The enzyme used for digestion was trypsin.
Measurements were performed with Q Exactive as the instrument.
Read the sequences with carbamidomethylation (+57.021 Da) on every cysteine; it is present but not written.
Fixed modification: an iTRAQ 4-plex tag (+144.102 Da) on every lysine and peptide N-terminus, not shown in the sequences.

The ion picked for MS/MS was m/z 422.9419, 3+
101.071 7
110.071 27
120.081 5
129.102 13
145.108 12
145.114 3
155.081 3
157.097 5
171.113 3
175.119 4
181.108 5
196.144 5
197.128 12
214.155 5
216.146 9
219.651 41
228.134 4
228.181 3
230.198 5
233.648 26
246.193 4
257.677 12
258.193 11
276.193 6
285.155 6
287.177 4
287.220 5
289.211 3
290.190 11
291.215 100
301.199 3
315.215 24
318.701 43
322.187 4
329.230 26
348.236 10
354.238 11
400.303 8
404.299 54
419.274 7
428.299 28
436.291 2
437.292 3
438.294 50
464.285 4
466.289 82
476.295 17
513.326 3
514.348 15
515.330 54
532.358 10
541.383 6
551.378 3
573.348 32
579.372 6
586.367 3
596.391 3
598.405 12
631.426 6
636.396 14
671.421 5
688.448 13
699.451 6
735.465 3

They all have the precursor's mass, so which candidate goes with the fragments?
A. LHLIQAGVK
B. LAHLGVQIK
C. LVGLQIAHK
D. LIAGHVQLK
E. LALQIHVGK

B, namely LAHLGVQIK. b and y ions matched: 2 for A, 14 for B, 2 for C, 8 for D and 4 for E.

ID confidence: almost certain
Fragment assignments:
* 291.22 = y1+
* 466.29 = b3+
* 515.33 = y3-NH3+
* 404.30 = y2+
* 438.29 = a3+
* 318.70 = b5++
* 110.07 = imm H
* 329.23 = b2+
* 233.65 = b3++
* 514.35 = y3-H2O+
* 636.40 = b5+
* 688.45 = y5+
* 129.10 = internal GV-CO
* 145.11 = intact tag
* 258.19 = b1+
* 290.19 = b4++
* 532.36 = y3+
* 101.07 = imm Q
* 285.16 = internal GVQ
* 631.43 = y4+
* 579.37 = b4+
* 671.42 = y5-NH3+
* 157.10 = internal GV
* 230.20 = a1+
* 228.13 = internal VQ
* 322.19 = internal AHL
* 551.38 = a4+
* 171.11 = internal LG
* 735.47 = b6+